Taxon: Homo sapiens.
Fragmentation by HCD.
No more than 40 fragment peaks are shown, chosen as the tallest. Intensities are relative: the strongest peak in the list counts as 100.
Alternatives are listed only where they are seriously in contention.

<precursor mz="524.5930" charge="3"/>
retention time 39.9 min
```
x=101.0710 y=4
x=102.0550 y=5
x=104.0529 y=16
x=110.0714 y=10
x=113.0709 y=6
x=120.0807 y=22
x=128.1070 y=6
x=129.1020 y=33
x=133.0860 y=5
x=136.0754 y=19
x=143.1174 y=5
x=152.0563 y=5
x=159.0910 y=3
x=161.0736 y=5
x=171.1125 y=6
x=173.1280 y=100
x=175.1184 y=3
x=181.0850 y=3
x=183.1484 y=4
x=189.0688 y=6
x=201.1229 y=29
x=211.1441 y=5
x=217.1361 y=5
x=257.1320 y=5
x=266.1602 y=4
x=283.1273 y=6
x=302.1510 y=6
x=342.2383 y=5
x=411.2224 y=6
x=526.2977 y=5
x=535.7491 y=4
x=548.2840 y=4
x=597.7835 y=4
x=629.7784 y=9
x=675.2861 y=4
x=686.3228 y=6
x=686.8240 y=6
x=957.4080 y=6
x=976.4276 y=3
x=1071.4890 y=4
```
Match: SIIGMIDM(ox)FHKYT
ID confidence: 0.99
Could also be: none in contention
Mods: oxidation on M8; Calculated monoisotopic mass: 1570.7524 Da; Intensity explained: 72%; Residues whose order the peaks leave open: S1-I2, G4-M5, D7-F9, Y12-T13
Peak labels:
283.13	y2
411.22	y3
548.28	y4
957.41	y7
535.75	y8++
629.78	y10++
686.32	y11++
201.12	b2
102.06	y1-H2O
597.78	y10-CH4SO++
173.13	a2
143.12	internal IG-CO
161.07	internal GM-CO
171.11	internal IG
189.07	internal GM
266.16	internal HK
302.15	internal IGM
104.05	imm M
110.07	imm H
120.08	imm F
136.08	imm Y
686.82	y11++ iso1